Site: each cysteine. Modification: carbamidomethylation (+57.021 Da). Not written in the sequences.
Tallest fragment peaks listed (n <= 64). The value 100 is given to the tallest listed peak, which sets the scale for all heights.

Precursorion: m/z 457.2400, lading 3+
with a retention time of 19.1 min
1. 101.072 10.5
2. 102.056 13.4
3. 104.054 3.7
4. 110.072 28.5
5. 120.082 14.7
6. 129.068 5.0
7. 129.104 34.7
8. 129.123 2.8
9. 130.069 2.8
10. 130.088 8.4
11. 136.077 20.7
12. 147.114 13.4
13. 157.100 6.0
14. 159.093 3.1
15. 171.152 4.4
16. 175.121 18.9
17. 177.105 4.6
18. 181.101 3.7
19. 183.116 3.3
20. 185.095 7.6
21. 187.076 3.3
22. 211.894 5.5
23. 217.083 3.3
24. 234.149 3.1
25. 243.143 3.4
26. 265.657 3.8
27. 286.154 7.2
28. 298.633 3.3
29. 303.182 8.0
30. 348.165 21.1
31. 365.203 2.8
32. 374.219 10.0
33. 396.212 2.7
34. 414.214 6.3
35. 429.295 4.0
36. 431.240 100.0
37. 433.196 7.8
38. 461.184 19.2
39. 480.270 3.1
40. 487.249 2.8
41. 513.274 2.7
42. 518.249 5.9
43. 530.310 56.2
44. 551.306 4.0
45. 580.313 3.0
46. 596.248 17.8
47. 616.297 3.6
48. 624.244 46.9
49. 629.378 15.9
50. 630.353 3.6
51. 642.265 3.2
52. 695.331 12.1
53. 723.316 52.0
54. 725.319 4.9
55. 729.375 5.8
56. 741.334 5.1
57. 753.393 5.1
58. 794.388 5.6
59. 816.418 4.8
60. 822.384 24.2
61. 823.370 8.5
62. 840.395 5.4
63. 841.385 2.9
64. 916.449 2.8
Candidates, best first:
#1 EPDHYVVVGAQR [very strong]
Modified residues: none
Elemental formula: C60H92N18O19
Error: +14.3 ppm
Bond coverage: 7 of 11
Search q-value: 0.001
Taxon: Homo sapiens
Precursor neutral mass: 1368.698 Da
Termini: one end was not made by the enzyme
Order taken from the database: E1-Y5
Interpreted peaks: 431.240 -> y4, 530.310 -> y5, 723.316 -> b6-H2O, 624.244 -> b5-H2O, 129.104 -> internal VG-CO, 110.072 -> imm. H, 822.384 -> b7-H2O, 136.077 -> imm. Y, 461.184 -> b4-H2O, 175.121 -> y1, 629.378 -> y6, 102.056 -> a1, 101.072 -> imm. Q, 374.219 -> y3, 303.182 -> y2, 286.154 -> y2-NH3, 414.214 -> y4-NH3, 157.100 -> internal VG, 840.395 -> b7, 741.334 -> b6, 129.068 -> internal GA, 265.657 -> y5++, 642.265 -> b5, 513.274 -> y5-NH3

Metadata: Species of origin: Homo sapiens. Recorded for this sample: strain: HK-2; material: cells. The digest was prepared with trypsin. MS2 spectra: HCD, acquired on Q Exactive.